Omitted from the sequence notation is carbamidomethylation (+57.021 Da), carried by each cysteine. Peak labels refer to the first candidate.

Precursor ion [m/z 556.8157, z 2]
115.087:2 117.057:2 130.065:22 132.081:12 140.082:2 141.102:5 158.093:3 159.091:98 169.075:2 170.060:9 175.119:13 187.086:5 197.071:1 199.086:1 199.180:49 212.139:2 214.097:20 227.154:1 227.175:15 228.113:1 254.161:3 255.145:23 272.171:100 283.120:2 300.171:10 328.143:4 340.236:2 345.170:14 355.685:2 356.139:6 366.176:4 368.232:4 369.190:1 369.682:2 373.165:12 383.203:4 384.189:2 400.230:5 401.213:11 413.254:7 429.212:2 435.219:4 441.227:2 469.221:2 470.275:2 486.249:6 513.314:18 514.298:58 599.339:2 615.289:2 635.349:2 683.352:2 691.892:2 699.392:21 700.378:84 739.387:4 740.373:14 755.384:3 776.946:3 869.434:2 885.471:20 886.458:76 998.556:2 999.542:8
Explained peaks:
y1-NH3: 158.09
imm(W): 159.09
y1: 175.12
a2: 199.18
b2: 227.18
y2-H2O: 254.16
y2-NH3: 255.15
y2: 272.17
internal LW: 300.17
internal WW-CO: 345.17
internal WW: 373.17
y3-H2O: 383.20
y3-NH3: 384.19
y3: 401.21
b3: 413.25
internal WLQ[+0.9840]: 429.21
y6-NH3++: 435.22
internal LWW: 486.25
y4: 514.30
b4: 599.34
internal WWLQ[+0.9840]: 615.29
y5-NH3: 683.35
y5: 700.38
y6-NH3: 869.43
y6: 886.46
y7: 999.54
Proposed peptides: {"LLWWLQ[+0.9840]PR": 0.99}
Error: -0.9 ppm; Intensity explained: 74%; Protein match: Metallophosphoesterase 1 (MPPE1, Q53F39); Position in protein: 290-297; Protein's organism: Homo sapiens; Measured neutral mass: 1111.617 Da

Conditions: The sample was sourced from Homo sapiens. Digest: trypsin. The method of fragmentation was HCD.